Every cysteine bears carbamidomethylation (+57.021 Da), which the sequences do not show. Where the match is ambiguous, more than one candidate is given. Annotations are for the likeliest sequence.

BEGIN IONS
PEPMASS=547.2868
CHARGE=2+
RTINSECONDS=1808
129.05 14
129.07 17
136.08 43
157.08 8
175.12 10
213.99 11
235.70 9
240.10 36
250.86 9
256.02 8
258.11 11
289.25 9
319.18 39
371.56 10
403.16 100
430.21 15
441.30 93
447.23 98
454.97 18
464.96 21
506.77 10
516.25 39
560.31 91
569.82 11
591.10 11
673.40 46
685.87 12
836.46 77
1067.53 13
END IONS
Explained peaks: [(175.12, "y1"), (319.18, "y3"), (447.23, "y4"), (560.31, "y5"), (673.40, "y6"), (836.46, "y7"), (258.11, "b2"), (430.21, "y4-NH3"), (240.10, "b2-H2O"), (403.16, "b3-H2O"), (516.25, "b4-H2O"), (136.08, "imm. Y")]
Candidate peptides:
1) EQYLIQGSR, probability 0.99
Modified residues: none
Elemental formula: C47H76N14O16
Theoretical neutral mass: 1092.5564 Da
Precursor mass error: +2.4 ppm
Protein match: DNA polymerase subunit gamma-1 (POLG, P54098)
Precursor neutral mass: 1092.559 Da
Stretches of unproven order: E1-Q2, G7-S8

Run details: Species sampled: Homo sapiens. The digest was prepared with trypsin. The data were collected using HCD fragmentation.